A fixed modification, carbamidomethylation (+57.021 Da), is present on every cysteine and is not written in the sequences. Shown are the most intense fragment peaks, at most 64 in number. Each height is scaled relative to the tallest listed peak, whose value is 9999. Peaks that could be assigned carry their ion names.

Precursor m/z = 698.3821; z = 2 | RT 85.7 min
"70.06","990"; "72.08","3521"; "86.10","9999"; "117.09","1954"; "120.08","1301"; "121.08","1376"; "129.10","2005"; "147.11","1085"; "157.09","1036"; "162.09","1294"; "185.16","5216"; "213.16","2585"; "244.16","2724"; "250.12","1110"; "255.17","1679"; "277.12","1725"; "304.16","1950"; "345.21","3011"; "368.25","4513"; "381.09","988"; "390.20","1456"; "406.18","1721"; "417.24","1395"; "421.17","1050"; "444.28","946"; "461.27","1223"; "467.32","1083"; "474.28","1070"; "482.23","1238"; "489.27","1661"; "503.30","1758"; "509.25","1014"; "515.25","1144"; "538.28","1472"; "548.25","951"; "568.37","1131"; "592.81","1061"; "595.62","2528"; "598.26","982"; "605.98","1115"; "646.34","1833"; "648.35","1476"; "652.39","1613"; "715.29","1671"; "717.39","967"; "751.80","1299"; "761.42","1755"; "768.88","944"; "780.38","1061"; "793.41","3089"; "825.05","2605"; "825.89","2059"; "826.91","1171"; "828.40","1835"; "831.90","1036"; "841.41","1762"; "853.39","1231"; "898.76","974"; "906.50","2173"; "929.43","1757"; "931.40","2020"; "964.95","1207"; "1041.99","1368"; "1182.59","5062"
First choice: none found
Measured neutral mass: 1394.750 Da

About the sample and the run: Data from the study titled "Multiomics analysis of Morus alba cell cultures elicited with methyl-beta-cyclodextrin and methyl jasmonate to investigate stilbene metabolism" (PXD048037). Organism of origin: Morus alba. The sample: material: suspension culture cells; extract: total protein, phenol extraction, tryptic digest; time: 72 h. Enzymatic digestion was performed using trypsin. Instrument: 6550 iFunnel Q-TOF LC/MS, CID.